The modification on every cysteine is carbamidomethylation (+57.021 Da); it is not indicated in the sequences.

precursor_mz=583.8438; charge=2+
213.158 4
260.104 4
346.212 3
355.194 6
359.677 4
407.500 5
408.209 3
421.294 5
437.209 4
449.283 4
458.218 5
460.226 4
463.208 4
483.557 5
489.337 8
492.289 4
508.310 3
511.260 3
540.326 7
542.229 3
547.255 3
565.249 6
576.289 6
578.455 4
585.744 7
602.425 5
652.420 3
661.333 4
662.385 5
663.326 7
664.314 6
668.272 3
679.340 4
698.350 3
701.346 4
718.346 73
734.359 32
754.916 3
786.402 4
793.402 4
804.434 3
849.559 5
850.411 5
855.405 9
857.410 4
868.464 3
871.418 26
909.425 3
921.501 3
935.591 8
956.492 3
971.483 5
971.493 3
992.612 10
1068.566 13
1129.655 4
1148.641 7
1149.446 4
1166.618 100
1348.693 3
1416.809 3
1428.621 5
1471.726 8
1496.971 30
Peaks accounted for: 489.337 y4; 602.425 y5; 935.591 y8; 992.612 y9; 540.326 y10^2; 547.255 b6-H2O
Top candidate: SSGSVFITLKK (high, 90%)
Molecular formula: C53H91N13O16
Error: +2.0 ppm
Share of listed intensity explained: 8%
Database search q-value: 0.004
Precursor neutral mass: 1165.673 Da

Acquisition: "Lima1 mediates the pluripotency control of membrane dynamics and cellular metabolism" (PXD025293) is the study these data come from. Sampled organism(s): Mus musculus. Conditions of this sample: treatment: proximity-dependent biotinylation of Lima1 interactors; extract: anti-biotin antibody enrichment of biotinylated peptides. The digesting enzyme was trypsin. Instrument | timsTOF Pro. Charge deconvolution was applied to those fragments whose charge was readable.